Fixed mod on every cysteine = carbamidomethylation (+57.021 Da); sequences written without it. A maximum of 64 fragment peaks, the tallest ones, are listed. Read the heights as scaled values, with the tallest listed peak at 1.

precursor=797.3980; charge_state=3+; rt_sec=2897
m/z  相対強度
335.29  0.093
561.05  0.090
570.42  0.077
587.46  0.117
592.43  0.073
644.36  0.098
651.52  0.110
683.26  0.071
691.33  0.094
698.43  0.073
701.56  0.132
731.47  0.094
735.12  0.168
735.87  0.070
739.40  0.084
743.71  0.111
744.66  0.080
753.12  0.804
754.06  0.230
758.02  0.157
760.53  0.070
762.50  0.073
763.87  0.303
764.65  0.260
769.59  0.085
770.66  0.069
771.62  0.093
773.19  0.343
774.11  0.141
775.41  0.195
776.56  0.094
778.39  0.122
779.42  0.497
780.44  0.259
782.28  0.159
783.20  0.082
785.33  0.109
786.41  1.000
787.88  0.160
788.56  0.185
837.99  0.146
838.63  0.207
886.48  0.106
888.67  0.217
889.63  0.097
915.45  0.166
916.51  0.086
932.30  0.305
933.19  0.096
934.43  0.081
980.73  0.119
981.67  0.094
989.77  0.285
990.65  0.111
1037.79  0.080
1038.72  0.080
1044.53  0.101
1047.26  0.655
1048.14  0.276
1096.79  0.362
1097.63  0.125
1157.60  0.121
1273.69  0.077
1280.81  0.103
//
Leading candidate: TPVDDSTGIPHILEHSVLCGSR
Estimated confidence: secure
Monoisotopic mass: 2389.1696 Da; Mass error: +1.1 ppm; Intensity explained: 42%; Observed mass: 2389.172 Da; Order not fixed by the main ion series: P10-H11, L18-R22
Fragment annotation: 592.43 -> y5, 691.33 -> y6, 778.39 -> y7, 915.45 -> y8, 1044.53 -> y9, 1157.60 -> y10, 753.12 -> y13(2+), 837.99 -> y15(2+), 888.67 -> y16(2+), 932.30 -> y17(2+), 989.77 -> y18(2+), 1047.26 -> y19(2+), 1096.79 -> y20(2+), 731.47 -> y20(3+), 763.87 -> y21(3+), 773.19 -> b8, 886.48 -> b9, 561.05 -> b11(2+), 760.53 -> y7-H2O, 774.11 -> b8 iso1, 916.51 -> y8 iso1

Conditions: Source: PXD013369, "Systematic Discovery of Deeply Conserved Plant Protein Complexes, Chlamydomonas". Sample from Chlamydomonas reinhardtii. Sample details: run type: fraction series; material: whole cells; fraction: 50. Cleavage enzyme: trypsin. The data were collected using CID fragmentation. Expect fragment mass errors of up to 0.5 m/z.